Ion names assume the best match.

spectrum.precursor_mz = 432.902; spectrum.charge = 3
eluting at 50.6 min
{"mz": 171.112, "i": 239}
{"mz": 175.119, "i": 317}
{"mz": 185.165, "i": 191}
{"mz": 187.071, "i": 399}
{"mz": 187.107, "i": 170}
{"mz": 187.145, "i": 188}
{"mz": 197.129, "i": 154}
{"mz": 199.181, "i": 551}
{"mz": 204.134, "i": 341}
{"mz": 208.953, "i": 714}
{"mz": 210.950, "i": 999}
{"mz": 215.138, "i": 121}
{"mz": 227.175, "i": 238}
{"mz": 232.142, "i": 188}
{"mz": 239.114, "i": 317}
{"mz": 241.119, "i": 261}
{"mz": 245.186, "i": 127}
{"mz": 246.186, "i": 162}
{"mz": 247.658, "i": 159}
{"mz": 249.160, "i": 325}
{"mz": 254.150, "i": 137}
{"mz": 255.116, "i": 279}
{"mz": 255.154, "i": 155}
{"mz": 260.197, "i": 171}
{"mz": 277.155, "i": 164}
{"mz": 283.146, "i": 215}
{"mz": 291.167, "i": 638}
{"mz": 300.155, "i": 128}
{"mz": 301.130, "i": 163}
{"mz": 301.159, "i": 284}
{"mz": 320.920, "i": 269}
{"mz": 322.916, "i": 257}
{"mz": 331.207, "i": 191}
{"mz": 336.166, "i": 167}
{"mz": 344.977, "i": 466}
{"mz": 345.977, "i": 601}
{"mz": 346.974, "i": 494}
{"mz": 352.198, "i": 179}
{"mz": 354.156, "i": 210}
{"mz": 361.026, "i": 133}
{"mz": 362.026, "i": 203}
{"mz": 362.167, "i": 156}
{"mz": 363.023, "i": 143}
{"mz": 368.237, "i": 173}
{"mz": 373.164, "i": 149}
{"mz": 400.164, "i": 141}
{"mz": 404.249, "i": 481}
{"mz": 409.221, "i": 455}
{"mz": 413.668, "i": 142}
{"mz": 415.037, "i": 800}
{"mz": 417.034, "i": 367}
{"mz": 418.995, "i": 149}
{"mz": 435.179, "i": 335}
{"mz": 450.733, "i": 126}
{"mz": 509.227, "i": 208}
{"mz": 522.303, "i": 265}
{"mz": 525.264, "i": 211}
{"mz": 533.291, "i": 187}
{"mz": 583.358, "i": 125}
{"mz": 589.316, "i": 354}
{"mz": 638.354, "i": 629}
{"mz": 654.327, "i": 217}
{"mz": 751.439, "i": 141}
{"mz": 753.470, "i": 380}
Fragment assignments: {"y2": 204.134, "y3": 291.167, "y4": 404.249, "y5": 533.291, "b2": 239.114, "b3": 352.198, "b4": 409.221, "b5": 522.303, "y2-NH3": 187.107, "y11-H2O++": 589.316}
First choice: THLGINQELSGK, 99%
Chemical formula: C55H93N17O19
Share of listed intensity explained: 19%
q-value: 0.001
Organism: Aquifex aeolicus
Residues whose order the peaks leave open: T1-H2, N6-Q7, G11-K12

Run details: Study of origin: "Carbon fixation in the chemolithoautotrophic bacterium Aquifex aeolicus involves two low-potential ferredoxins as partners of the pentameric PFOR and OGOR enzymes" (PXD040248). The sample was obtained from Aquifex aeolicus. Sample conditions: strain: VF5; material: cells; medium: SME mineral medium with thiosulfate under H2/CO2; time: late exponential phase; extract: total protein extract (5% SDS), S-Trap digestion. Proteins were cut into peptides with trypsin. Tandem mass spectra were obtained on Q Exactive by means of HCD fragmentation.